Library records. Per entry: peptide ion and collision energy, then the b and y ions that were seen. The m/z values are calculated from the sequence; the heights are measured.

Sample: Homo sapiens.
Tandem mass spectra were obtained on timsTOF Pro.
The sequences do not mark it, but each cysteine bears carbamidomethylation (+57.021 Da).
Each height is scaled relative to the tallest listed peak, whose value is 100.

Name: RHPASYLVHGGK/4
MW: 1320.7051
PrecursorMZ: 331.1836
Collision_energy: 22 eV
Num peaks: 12
231.632 89 b4 2+
261.156 52 y3
294.167 100 b2
398.215 52 y4
462.257 40 b4
497.283 13 y5
531.286 44 b9 2+
549.289 48 b5
610.367 76 y6
712.353 21 b6
825.437 19 b7
860.462 42 y8

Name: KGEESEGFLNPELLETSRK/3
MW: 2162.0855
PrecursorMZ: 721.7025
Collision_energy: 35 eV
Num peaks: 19
423.756 72 y7 2+
488.277 97 y8 2+
491.294 59 y4
536.803 100 y9 2+
546.254 46 b10 2+
593.825 50 y10 2+
620.336 48 y5
659.302 80 b12 2+
660.284 76 b6
717.305 54 b7
733.420 72 y6
846.504 53 y7
860.449 36 y15 2+
864.373 69 b8
975.547 64 y8
977.457 50 b9
1072.600 26 y9
1091.500 43 b10
1430.680 19 b13

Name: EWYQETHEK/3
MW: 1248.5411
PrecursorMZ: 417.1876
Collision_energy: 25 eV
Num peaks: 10
322.156 42 y5 2+
413.214 50 y3
467.717 100 y7 2+
479.193 34 b3
487.704 56 b7 2+
514.262 47 y4
607.251 29 b4
643.305 23 y5
771.363 35 y6
934.427 43 y7

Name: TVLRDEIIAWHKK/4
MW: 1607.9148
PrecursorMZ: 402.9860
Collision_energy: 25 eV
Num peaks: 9
335.195 78 y5 2+
412.267 73 y3
585.336 62 b5
598.346 56 y4
599.335 65 b10 2+
648.365 100 y10 2+
669.383 56 y5
714.378 55 b6
782.467 92 y6

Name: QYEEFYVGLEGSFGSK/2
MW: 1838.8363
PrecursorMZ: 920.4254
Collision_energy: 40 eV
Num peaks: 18
234.145 30 y2
291.166 45 y3
292.129 40 b2
421.172 68 b3
438.235 33 y4
525.267 19 y5
550.214 34 b4
582.288 66 y6
697.283 28 b5
711.331 28 y7
824.415 26 y8
860.346 32 b6
881.436 100 y9
959.415 28 b7
980.505 40 y10
1143.568 35 y11
1419.679 21 y13
1548.722 12 y14

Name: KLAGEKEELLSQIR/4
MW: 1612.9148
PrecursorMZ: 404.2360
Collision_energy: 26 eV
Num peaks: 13
288.203 54 y2
370.245 47 b4
378.716 33 b7 2+
416.262 46 y3
443.237 73 b8 2+
499.287 43 b5
503.294 100 y4
616.378 15 y5
627.382 52 b6
756.425 20 b7
885.468 50 b8
987.547 44 y8
998.552 42 b9

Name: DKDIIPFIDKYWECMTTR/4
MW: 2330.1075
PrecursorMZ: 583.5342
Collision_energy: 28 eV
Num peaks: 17
244.129 58 b2
359.156 72 b3
377.214 45 y3
472.240 91 b4
508.255 54 y4
585.324 70 b5
637.786 56 y9 2+
668.285 100 y5
682.377 55 b6
695.300 18 y10 2+
751.842 77 y11 2+
797.328 49 y6
825.376 49 y12 2+
829.445 47 b7
873.903 57 y13 2+
983.407 30 y7
1146.471 21 y8

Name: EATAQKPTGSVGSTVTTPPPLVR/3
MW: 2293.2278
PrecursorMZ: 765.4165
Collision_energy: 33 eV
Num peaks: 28
339.719 100 y6 2+
373.172 50 b4
390.242 61 y7 2+
484.324 45 y4
486.243 35 b10 2+
501.230 53 b5
535.777 66 b11 2+
564.288 55 b12 2+
581.377 49 y5
612.851 49 y12 2+
629.325 22 b6
658.328 74 b14 2+
678.430 86 y6
707.862 58 b15 2+
726.378 58 b7
758.386 46 b16 2+
779.477 72 y7
808.910 57 b17 2+
827.426 23 b8
880.525 89 y8
884.447 39 b9
971.479 38 b10
979.594 26 y9
1047.581 47 y21 2+
1070.548 22 b11
1080.641 41 y10
1214.601 10 b13
1315.649 23 b14

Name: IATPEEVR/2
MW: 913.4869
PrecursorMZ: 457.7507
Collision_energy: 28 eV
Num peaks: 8
274.187 19 y2
286.176 24 b3
403.230 52 y3
512.271 15 b5
532.273 100 y4
629.325 72 y5
730.373 56 y6
801.410 68 y7